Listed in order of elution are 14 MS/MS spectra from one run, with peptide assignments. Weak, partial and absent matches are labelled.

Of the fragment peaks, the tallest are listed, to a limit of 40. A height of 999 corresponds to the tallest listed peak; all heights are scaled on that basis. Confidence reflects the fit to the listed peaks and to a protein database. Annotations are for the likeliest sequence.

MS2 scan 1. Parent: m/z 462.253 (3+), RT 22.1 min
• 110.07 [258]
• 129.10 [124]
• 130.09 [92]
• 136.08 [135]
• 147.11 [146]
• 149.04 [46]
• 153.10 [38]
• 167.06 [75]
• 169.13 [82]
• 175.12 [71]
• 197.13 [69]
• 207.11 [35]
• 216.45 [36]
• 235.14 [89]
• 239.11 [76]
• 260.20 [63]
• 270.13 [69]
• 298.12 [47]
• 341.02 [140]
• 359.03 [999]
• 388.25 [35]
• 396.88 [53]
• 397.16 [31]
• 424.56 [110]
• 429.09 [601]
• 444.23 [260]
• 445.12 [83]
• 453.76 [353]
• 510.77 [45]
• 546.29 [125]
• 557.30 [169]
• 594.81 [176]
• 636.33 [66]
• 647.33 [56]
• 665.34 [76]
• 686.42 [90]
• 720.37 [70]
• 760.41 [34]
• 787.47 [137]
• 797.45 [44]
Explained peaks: no ion series assigned
Top hit: no confident match

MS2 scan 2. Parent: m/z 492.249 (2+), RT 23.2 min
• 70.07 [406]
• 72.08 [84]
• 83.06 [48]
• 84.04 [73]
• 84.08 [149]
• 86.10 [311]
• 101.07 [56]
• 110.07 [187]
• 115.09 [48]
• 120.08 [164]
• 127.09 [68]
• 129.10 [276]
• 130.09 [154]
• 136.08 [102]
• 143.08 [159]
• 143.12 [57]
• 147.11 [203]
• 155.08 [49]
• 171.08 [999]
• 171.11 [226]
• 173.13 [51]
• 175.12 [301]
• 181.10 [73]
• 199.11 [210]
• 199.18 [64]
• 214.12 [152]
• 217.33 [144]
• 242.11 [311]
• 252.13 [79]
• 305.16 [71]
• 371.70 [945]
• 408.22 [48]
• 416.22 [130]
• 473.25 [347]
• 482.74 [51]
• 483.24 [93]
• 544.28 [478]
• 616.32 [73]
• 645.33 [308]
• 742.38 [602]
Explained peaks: 175.12 is y1, 416.22 is y4, 473.25 is y5, 544.28 is y6, 645.33 is y7, 742.38 is y8, 371.70 is y8++, 171.08 is b2, 242.11 is b3, 143.08 is a2, 214.12 is a3, 483.24 is p-H2O++, 127.09 is int. GP-CO, 155.08 is int. GP, 171.11 is int. PT-CO, 181.10 is int. PT-H2O, 199.11 is int. PT, 70.07 is immonium P
Top hit: (+26)-SGAPTAGPGSR
Estimated confidence: strong
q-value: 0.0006

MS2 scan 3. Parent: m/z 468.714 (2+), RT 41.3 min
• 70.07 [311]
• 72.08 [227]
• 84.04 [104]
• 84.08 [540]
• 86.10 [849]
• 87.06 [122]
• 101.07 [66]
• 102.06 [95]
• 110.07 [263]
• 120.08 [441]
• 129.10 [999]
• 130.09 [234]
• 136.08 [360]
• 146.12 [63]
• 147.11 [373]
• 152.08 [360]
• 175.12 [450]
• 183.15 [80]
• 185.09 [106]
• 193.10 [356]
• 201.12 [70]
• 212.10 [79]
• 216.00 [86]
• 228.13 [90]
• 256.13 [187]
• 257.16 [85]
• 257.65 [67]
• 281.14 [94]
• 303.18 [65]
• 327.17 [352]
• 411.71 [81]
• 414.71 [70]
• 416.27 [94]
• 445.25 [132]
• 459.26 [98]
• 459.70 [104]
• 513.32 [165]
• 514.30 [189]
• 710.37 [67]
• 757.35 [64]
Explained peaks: 147.11 is y1, 757.35 is y6, 129.10 is y1-H2O, 130.09 is y1-NH3, 152.08 is a1, 84.08 is immonium K-NH3, 87.06 is immonium N, 110.07 is immonium H, 120.08 is immonium F
Top hit: (ac)-HFDSNFK
Estimated confidence: weak

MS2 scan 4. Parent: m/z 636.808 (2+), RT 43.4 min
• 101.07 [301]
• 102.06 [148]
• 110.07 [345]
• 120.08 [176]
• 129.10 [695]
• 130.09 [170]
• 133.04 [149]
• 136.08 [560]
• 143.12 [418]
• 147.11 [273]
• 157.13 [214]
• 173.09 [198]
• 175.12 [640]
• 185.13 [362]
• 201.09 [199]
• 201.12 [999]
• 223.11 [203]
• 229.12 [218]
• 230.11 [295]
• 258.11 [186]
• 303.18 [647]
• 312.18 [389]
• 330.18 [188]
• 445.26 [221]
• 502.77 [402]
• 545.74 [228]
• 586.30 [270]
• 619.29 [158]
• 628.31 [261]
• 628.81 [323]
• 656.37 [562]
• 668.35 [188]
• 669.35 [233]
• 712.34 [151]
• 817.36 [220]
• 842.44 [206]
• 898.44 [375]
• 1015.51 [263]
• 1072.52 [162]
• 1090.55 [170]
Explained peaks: 175.12 is y1, 656.37 is y6, 842.44 is y7, 1072.52 is y9, 201.09 is b2, 173.09 is a2, 102.06 is immonium E
Top hit: AETEE(cam)GPDVLR
Estimated confidence: very weak
Close rivals: AETEEGPD(cam)VLR - very weak
Same sequence; the site is what is uncertain.

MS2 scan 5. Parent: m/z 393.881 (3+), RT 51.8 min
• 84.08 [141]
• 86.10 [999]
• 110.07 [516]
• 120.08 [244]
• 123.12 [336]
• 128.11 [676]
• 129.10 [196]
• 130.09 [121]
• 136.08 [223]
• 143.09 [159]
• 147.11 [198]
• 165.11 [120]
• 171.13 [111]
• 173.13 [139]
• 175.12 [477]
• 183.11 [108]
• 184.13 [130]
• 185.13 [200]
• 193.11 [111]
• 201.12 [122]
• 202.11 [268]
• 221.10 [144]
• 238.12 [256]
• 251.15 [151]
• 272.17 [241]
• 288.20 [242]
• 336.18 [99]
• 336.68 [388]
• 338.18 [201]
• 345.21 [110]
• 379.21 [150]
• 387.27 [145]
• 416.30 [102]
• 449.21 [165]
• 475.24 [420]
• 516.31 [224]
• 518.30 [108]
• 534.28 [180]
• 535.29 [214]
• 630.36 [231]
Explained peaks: no ion series assigned
Top hit: unknown

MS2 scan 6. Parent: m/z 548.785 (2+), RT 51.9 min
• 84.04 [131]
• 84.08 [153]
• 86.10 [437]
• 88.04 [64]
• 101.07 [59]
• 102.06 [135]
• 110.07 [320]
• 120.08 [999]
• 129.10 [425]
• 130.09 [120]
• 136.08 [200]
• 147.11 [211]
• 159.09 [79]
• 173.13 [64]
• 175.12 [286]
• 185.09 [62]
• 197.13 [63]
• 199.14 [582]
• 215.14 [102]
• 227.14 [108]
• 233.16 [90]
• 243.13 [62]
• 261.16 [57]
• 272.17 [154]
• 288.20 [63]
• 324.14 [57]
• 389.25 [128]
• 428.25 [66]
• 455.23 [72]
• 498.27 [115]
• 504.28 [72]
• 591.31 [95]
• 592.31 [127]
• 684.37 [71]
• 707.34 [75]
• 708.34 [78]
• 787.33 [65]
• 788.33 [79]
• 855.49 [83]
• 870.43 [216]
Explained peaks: 175.12 is y1, 272.17 is y2, 498.27 is y4, 684.37 is y6, 870.43 is y8, 227.14 is b2, 199.14 is a2, 84.04 is immonium E-H2O, 86.10 is immonium L/I, 102.06 is immonium E
Top hit: (+26)-SIGESVPEPR
Estimated confidence: moderate

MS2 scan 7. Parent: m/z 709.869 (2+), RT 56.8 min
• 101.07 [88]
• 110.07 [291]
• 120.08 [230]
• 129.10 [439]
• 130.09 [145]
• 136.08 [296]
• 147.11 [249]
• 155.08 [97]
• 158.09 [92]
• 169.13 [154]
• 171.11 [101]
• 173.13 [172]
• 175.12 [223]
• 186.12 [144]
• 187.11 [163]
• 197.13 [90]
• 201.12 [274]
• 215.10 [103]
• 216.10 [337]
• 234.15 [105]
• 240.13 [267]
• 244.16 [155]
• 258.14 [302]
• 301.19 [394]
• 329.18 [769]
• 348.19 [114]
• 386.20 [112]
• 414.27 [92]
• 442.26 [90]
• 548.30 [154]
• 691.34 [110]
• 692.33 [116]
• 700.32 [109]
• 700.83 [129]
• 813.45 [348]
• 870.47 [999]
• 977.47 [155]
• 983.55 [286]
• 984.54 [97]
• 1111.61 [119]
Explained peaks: 147.11 is y1, 234.15 is y2, 348.19 is y3, 548.30 is y5, 977.47 is y9, 201.12 is b2, 258.14 is b3, 329.18 is b4, 442.26 is b5, 129.10 is y1-H2O, 130.09 is y1-NH3, 240.13 is b3-H2O, 173.13 is a2, 301.19 is a4, 414.27 is a5, 216.10 is int. SGA
Top hit: ISGAIGP(ox)C(cam)VSLNSK
Estimated confidence: moderate

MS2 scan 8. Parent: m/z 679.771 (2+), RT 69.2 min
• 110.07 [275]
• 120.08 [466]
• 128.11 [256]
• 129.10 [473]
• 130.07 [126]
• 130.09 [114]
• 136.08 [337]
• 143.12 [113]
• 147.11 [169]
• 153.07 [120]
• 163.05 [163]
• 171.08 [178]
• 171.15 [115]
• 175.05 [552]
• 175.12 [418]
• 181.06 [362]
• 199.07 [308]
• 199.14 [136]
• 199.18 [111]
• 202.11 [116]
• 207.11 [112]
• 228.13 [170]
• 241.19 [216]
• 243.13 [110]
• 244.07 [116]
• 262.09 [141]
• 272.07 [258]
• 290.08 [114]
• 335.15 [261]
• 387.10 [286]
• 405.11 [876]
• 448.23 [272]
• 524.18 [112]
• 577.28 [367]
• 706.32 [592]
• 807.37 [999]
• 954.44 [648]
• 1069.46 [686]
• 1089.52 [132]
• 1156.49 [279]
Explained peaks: 175.12 is y1, 335.15 is y2, 448.23 is y3, 577.28 is y4, 706.32 is y5, 807.37 is y6, 954.44 is y7, 1069.46 is y8, 1156.49 is y9, 290.08 is b2, 405.11 is b3, 272.07 is b2-H2O, 387.10 is b3-H2O, 175.05 is a1, 262.09 is a2, 243.13 is int. EI, 120.08 is immonium F
Top hit: (ac)-C(cam)SDFTEEIC(cam)R
Estimated confidence: strong
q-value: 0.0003

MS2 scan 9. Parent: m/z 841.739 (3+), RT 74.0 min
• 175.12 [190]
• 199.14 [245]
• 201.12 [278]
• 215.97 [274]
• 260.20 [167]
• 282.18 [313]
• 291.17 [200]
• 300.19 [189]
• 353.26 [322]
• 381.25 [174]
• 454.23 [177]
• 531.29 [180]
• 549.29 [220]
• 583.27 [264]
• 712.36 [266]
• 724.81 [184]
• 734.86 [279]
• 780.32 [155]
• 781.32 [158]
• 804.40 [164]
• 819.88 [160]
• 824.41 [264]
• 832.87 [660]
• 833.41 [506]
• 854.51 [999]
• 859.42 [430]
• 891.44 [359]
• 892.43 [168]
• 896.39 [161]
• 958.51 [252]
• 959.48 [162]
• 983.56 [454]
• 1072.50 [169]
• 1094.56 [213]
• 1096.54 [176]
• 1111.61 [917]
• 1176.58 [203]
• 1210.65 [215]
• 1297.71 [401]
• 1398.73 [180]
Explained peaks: 549.29 is y5, 712.36 is y6, 859.42 is y7, 896.39 is y16++, 199.14 is b2, 300.19 is b3, 201.12 is y2-NH3, 282.18 is b3-H2O, 381.25 is b4-H2O
Top hit: VVTVFSVADGYSENN(-nh3)VFYGHHAK
Estimated confidence: very weak
Close rivals: VVTVFSVADGYSEN(-nh3)NVFYGHHAK - very weak
Same sequence; the site is what is uncertain.

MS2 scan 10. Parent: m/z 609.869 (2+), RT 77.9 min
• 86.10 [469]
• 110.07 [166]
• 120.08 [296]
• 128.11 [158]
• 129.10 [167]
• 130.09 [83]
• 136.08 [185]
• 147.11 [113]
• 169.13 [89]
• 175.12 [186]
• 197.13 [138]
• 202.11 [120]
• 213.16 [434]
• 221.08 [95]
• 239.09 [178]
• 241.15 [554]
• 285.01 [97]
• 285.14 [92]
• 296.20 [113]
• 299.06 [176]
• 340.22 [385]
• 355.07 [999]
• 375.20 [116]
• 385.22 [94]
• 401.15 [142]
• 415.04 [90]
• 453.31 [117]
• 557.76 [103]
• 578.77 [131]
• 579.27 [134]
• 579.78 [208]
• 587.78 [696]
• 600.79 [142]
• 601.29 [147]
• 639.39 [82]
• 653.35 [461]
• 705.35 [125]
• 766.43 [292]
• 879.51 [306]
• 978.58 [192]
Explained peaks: 175.12 is y1, 653.35 is y7, 766.43 is y8, 879.51 is y9, 978.58 is y10, 241.15 is b2, 340.22 is b3, 453.31 is b4, 375.20 is y8-NH3++, 213.16 is a2, 86.10 is immonium L/I, 110.07 is immonium H
Top hit: (+26)-TLVLLGAHGVGR
Estimated confidence: very weak

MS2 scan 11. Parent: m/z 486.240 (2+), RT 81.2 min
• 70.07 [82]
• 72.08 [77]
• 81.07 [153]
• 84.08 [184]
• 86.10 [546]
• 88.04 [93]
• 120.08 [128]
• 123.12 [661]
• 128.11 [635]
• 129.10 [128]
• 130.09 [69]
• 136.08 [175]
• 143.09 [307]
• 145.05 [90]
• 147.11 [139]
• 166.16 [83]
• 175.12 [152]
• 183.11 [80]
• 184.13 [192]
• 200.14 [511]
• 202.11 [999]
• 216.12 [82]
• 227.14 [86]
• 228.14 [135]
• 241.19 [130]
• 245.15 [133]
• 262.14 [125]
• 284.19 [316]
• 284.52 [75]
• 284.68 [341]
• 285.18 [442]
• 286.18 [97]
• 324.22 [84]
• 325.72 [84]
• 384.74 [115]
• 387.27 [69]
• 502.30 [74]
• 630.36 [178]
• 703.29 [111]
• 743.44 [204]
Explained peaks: 147.11 is y1, 262.14 is y2, 703.29 is y5, 129.10 is y1-H2O, 130.09 is y1-NH3, 128.11 is a1, 241.19 is a2, 84.08 is immonium K-NH3, 86.10 is immonium L/I, 88.04 is immonium D, 136.08 is immonium Y
Top hit: (ac)-LLDYYDK
Estimated confidence: weak

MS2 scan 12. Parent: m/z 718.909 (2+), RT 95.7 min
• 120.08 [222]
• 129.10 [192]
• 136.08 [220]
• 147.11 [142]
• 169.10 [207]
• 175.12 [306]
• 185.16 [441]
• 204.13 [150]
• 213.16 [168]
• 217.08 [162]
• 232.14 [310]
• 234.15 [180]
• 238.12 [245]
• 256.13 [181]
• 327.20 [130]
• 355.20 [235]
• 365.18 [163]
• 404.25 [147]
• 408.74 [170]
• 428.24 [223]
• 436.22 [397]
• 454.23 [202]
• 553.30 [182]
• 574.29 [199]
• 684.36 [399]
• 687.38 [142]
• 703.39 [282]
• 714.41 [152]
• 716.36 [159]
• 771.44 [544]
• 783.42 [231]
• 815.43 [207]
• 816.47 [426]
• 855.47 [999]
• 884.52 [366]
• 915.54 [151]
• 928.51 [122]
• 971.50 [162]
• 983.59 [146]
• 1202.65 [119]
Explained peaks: 147.11 is y1, 204.13 is y2, 404.25 is y4, 714.41 is y7, 771.44 is y8, 884.52 is y9, 983.59 is y10, 454.23 is b5, 553.30 is b6, 129.10 is y1-H2O, 365.18 is b4-H2O, 436.22 is b5-H2O, 238.12 is int. APS-H2O, 256.13 is int. APS, 355.20 is int. PSAV
Top hit: (fo)-VAPSAVLGPNVSIGK
Estimated confidence: strong
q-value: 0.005

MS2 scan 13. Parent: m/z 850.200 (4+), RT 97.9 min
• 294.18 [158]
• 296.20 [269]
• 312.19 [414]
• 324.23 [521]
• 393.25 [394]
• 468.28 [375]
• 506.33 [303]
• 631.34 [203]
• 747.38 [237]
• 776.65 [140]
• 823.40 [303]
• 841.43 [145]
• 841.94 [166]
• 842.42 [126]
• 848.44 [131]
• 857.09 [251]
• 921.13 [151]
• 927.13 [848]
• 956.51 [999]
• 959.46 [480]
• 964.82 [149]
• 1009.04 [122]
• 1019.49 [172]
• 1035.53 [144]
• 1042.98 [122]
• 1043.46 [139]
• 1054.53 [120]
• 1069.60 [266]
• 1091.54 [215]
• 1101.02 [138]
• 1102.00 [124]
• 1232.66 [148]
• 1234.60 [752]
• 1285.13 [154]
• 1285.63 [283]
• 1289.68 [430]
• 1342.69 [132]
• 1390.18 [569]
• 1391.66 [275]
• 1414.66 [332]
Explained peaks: 959.46 is y8, 1414.66 is y12, 1019.49 is y18++, 1101.02 is y19++, 1234.60 is y22++, 823.40 is y22+++, 1285.13 is y23++, 857.09 is y23+++, 1390.18 is y25++, 927.13 is y25+++, 964.82 is y26+++, 296.20 is b3, 393.25 is b4, 506.33 is b5, 294.18 is int. PLT-H2O, 312.19 is int. PLT, 324.23 is int. PLL, 1285.63 is y23++ M+1
Top hit: (+26)-LGVPLLPLTPAVYHGATEKPTEQPVEESGWR
Estimated confidence: very weak

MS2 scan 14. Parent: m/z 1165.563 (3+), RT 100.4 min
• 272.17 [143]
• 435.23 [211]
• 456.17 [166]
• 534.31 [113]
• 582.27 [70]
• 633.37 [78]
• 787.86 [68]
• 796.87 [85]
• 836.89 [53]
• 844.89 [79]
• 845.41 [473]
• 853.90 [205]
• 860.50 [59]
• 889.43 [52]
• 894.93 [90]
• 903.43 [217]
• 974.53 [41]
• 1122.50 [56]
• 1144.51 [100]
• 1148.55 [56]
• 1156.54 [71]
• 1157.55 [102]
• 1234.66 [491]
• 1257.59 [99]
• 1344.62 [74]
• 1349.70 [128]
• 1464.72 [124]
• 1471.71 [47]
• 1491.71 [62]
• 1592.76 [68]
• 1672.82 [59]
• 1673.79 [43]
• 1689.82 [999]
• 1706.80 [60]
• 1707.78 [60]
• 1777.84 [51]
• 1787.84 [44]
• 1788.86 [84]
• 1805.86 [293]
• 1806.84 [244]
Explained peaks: no ion series assigned
Top hit: not identified

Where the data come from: organism=Mus musculus. Sample conditions: strain: C57BL/6; material: jejunum enterocytes. Proteins were digested with trypsin. The method of fragmentation was HCD.